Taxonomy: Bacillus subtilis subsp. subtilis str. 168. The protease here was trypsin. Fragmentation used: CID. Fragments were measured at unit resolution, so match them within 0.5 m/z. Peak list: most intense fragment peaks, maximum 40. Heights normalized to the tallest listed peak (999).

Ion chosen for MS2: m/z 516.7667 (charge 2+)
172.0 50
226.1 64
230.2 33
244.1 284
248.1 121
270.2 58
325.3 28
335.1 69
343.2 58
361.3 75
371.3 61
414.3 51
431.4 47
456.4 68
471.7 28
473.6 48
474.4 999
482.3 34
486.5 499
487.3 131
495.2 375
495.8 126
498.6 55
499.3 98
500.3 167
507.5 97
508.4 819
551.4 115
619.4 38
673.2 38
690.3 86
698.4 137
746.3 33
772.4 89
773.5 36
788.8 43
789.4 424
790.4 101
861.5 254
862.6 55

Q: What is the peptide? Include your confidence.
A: (carb)-QYFHAVPK
Posterior probability: 85%
Other contenders: none of these (confidence 15%)

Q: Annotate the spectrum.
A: 172.0 = b1, 226.1 = y2-H2O, 244.1 = y2, 325.3 = y3-H2O, 335.1 = b2, 343.2 = y3, 414.3 = y4, 431.4 = y7++, 482.3 = b3, 551.4 = y5, 619.4 = b4, 673.2 = b5-NH3, 690.3 = b5, 698.4 = y6, 772.4 = b6-NH3, 773.5 = b6-NH3 M+1, 789.4 = b6, 790.4 = b6 M+1, 861.5 = y7, 862.6 = y7 M+1

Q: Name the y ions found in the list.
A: y2, y3, y4, y5, y6 and y7.